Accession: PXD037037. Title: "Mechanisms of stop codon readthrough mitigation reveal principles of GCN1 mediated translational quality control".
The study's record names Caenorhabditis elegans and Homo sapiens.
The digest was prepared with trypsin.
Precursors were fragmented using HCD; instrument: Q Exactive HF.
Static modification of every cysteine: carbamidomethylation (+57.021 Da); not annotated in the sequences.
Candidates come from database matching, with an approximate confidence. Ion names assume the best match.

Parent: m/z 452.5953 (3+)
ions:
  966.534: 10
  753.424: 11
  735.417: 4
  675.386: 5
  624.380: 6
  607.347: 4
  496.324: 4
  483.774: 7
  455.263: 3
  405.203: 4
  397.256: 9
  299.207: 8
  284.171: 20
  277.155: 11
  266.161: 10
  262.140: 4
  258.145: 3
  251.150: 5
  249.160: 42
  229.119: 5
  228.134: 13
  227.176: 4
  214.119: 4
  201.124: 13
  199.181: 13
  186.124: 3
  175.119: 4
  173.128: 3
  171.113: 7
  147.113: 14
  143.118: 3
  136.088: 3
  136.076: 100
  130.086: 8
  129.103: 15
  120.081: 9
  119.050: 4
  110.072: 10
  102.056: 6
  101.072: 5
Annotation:
m/z 147.113: y1 +K
m/z 284.171: y2 +H
m/z 397.256: y3 +I
m/z 496.324: y4 +V
m/z 624.380: y5 +Q
m/z 753.424: y6 +E
m/z 455.263: y8^2 +GV
m/z 966.534: y9 +G
m/z 483.774: y9^2
m/z 277.155: b2 +YL
m/z 129.103: y1-H2O
m/z 130.086: y1-NH3
m/z 266.161: y2-H2O
m/z 735.417: y6-H2O
m/z 249.160: a2
m/z 143.118: LG-CO internal
m/z 171.113: LG internal
m/z 199.181: LL-CO internal
m/z 201.124: VE-CO internal
m/z 214.119: GGV internal
m/z 227.176: LL internal
m/z 228.134: QV internal
m/z 229.119: VE internal
m/z 251.150: IH internal
m/z 101.072: immonium Q
m/z 102.056: immonium E
m/z 110.072: immonium H
m/z 136.076: immonium Y
Putative peptide: YLLGGVEQVIHK [0.99]
Mass error: +2.3 ppm
Share of listed intensity explained: 87%
Taxon: Caenorhabditis elegans
Order not fixed by the main ion series: Y1-L2, G5-V6